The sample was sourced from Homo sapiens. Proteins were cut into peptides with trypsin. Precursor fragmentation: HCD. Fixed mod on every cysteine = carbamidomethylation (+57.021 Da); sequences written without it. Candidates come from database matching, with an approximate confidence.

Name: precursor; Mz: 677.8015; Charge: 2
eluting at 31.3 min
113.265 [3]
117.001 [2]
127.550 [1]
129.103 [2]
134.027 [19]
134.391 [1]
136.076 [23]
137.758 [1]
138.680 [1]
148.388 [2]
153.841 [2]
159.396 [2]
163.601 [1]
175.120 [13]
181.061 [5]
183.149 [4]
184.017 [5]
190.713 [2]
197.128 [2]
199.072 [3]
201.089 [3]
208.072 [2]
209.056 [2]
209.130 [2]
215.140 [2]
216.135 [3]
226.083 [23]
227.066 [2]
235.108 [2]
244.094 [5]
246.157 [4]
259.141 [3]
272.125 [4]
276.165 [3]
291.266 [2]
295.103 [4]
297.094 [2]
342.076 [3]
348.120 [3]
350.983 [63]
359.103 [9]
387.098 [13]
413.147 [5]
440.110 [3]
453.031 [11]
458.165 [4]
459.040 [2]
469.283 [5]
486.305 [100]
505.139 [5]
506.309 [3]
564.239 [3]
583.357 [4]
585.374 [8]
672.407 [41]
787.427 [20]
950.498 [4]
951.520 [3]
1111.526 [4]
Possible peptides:
1) EN(+0.98)CYDSVPITR (0.98)
PTMs: deamidation on N2
Precursor neutral mass: 1353.588 Da
Peak assignments: 175.120 [y1], 276.165 [y2], 486.305 [y4], 585.374 [y5], 672.407 [y6], 787.427 [y7], 950.498 [y8], 259.141 [y2-NH3], 469.283 [y4-NH3], 227.066 [b2-H2O], 387.098 [b3-H2O], 197.128 [int. VP], 215.140 [int. IT], 136.076 [imm Y]